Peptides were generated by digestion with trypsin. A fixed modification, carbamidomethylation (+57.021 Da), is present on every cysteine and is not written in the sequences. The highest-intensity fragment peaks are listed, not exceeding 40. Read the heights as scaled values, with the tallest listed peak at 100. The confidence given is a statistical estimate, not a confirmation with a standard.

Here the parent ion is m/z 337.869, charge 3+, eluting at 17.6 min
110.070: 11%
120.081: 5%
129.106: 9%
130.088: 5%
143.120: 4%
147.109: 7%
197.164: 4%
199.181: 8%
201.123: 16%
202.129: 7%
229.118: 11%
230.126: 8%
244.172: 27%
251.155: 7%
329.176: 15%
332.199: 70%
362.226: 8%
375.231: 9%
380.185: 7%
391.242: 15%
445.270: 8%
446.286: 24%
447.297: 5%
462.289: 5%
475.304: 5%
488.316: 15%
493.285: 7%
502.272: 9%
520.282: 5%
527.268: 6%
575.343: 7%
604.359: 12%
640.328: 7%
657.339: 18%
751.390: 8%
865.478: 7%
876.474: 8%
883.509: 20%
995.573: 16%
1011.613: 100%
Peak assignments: y2 +PK (244.17); y3 +F (391.24); y4 +E (520.28); y5 +H (657.34); y5(2+) (329.18); y7 +LL (883.51); b7 (865.48); y1-NH3 (130.09); y4-H2O (502.27); b4-NH3 (475.30); b5-NH3 (604.36); p-NH3(3+) (332.20); p (1011.61); int LLHE (493.29); int LHEF (527.27); immonium H (110.07); immonium F (120.08)
ID: KLLHEFPK 99%
Modifications: none | Calculated monoisotopic mass: 1010.5913 Da | Intensity explained: 62% | Bonds covered: 6 of 7 | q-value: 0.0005 | Neutral mass: 1010.585 Da | Order not shown by the fragments: none